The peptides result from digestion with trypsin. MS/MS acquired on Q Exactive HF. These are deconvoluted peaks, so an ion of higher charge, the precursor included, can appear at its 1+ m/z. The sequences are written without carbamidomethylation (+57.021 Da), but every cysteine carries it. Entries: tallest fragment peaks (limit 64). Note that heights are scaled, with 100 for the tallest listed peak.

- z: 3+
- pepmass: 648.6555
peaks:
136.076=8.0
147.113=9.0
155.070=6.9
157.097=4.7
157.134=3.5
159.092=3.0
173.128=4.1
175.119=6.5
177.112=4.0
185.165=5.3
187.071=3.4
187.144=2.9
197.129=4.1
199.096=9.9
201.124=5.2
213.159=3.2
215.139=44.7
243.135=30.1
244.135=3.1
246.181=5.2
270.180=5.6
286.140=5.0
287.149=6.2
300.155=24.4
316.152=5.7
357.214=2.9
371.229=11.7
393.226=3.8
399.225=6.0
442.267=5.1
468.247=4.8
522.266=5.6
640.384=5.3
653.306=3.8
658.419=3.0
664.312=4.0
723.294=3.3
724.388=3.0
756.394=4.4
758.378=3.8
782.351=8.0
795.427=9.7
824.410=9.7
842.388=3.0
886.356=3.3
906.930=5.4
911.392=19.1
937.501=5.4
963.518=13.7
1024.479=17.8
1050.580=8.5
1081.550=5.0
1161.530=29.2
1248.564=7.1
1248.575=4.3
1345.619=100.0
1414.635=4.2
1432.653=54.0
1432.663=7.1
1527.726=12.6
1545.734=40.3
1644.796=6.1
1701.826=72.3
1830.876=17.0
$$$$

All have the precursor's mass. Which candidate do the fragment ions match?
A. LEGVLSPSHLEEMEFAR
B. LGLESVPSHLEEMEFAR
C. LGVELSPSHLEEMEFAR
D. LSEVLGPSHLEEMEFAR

A: LEGVLSPSHLEEMEFAR.

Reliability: 99%
Ion assignments:
mz,ion
175.119,y(1)+ +R
393.226,y(3)+ +FA
522.266,y(4)+ +E
653.306,y(5)+ +M
782.351,y(6)+ +E
911.392,y(7)+ +E
1024.479,y(8)+ +L
1161.530,y(9)+ +H
1248.564,y(10)+ +S
1345.619,y(11)+ +P
1432.653,y(12)+ +S
1545.734,y(13)+ +L
1644.796,y(14)+ +V
1701.826,y(15)+ +G
1830.876,y(16)+ +E
243.135,b(2)+ +LE
300.155,b(3)+ +G
399.225,b(4)+ +V
664.312,y(11)-H2O++
1414.635,y(12)-H2O+
1527.726,y(13)-H2O+
906.930,y(16)-H2O++
215.139,a(2)+
371.229,a(4)+
157.097,int(GV)
173.128,int(LS-CO)
185.165,int(VL-CO)
187.071,int(EG)
201.124,int(LS)
213.159,int(VL)
270.180,int(GVL)
286.140,int(EGV)
357.214,int(GVLS)